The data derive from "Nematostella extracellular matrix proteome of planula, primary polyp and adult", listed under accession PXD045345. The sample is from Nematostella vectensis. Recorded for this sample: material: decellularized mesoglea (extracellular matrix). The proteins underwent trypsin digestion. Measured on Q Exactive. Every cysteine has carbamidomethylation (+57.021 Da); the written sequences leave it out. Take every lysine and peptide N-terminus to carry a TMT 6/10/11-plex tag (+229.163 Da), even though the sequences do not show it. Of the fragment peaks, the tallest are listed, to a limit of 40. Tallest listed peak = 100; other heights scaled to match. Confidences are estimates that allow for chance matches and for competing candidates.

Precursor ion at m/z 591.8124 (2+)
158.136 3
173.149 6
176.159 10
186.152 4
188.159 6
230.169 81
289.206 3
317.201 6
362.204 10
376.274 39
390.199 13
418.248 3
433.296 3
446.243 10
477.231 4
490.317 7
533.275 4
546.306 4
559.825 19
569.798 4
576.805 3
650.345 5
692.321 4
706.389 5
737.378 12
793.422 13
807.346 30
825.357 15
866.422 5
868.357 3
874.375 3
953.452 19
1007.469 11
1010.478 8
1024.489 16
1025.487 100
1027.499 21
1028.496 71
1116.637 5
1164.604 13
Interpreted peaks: 376.274 is y1, 433.296 is y2, 490.317 is y3, 650.345 is y4, 737.378 is y5, 866.422 is y6, 317.201 is b1, 446.243 is b2, 533.275 is b3, 807.346 is b6, 289.206 is a1, 418.248 is a2, 230.169 is cleaved tag
Top hit: SESCGGK 99%
PTMs: only the fixed ones | Elemental formula: C42[13C]8H85N11[15N]2O17S | Theoretical neutral mass: 1181.6116 Da | Precursor error: -1.2 ppm | Explained intensity: 34% | Cleavages seen: 6 of 6 | Organism: Nematostella vectensis | Neutral mass: 1181.610 Da | Order taken from the database: none